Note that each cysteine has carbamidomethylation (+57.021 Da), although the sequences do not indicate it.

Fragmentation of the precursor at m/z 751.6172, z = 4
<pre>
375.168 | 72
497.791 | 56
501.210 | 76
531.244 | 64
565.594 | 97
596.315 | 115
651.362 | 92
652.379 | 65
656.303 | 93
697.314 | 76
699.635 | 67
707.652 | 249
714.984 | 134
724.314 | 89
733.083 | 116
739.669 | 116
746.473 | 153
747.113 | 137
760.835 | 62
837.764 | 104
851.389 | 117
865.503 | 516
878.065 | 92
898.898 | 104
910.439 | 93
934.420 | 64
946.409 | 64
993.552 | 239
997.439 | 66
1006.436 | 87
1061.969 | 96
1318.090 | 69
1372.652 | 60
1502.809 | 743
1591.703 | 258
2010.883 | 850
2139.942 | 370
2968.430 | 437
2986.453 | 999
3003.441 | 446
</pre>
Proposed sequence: TTDKDYIASEHMQAFGNTQLTDYIIK
Chance of being right: 0.90
Lower-ranked matches: none in contention
Elemental formula: C132H203N33O45S | Calculated monoisotopic mass: 3002.4332 Da | Mass error: +2.2 ppm | Share of listed intensity explained: 38% | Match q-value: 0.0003 | Residues the ladder does not order: T1-Y6, I7-Q13, F15-T18, L20-T21, D22-K26
Explained peaks: 651.36: y(5) | 865.50: y(7) | 993.55: y(8) | 724.31: b(6) | 760.84: b(13)^2 | 1591.70: b(14) | 531.24: b(14)^3 | 2010.88: b(18) | 596.32: y(10)-17^2 | 946.41: b(17)-18^2 | 997.44: b(18)-17^2 | 747.11: parent-18^4 | 3003.44: parent

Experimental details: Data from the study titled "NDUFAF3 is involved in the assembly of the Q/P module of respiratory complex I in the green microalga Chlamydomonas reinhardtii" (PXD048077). The sample derives from Chlamydomonas reinhardtii. The sample: material: purified mitochondria; extract: immunoprecipitation eluate. Protease: trypsin. The experiment used Q Exactive as its mass spectrometer.